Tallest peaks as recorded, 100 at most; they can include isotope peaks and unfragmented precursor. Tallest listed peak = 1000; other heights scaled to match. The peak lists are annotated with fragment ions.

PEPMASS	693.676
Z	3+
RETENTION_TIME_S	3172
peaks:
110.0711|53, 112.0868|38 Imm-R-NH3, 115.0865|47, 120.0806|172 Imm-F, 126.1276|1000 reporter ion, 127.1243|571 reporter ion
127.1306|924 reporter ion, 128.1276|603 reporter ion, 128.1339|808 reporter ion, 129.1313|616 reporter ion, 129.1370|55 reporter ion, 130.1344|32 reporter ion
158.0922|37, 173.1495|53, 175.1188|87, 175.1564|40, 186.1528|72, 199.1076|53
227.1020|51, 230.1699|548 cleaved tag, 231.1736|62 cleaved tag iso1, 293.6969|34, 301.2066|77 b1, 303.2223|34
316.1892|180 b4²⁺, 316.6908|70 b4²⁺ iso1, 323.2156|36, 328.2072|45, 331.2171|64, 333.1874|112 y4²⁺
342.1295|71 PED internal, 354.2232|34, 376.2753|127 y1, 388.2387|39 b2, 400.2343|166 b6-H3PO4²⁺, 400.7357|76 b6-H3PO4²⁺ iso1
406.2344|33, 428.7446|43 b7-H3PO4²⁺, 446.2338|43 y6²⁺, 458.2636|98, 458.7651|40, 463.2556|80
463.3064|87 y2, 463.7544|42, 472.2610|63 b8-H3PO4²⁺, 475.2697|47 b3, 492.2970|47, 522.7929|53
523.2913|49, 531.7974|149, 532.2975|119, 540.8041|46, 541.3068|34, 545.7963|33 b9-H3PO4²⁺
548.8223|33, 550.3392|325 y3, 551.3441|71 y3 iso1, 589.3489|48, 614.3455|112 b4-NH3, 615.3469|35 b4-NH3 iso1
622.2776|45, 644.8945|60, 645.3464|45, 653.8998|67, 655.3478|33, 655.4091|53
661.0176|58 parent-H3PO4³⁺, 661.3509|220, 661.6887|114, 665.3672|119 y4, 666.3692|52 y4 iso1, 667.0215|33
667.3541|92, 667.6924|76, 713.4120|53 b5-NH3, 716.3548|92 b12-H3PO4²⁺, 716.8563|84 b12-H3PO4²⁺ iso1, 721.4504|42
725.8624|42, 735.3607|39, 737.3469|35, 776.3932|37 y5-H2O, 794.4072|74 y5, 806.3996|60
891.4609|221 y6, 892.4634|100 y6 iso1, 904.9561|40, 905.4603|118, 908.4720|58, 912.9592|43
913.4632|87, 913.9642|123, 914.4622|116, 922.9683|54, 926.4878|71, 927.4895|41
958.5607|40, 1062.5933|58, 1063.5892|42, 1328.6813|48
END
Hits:
1) [TMT6plex]-ASSRVS[Phospho]GSFPEDSSK[TMT6plex] 75%
2) [TMT6plex]-ASSRVSGS[Phospho]FPEDSSK[TMT6plex] 20%
Source protein: Syntaxin-7 (STX7, O15400); Location: 124-138; Organism: Homo sapiens

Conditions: Sample organism: Homo sapiens. The protease used was trypsin. Which instrument? Q Exactive.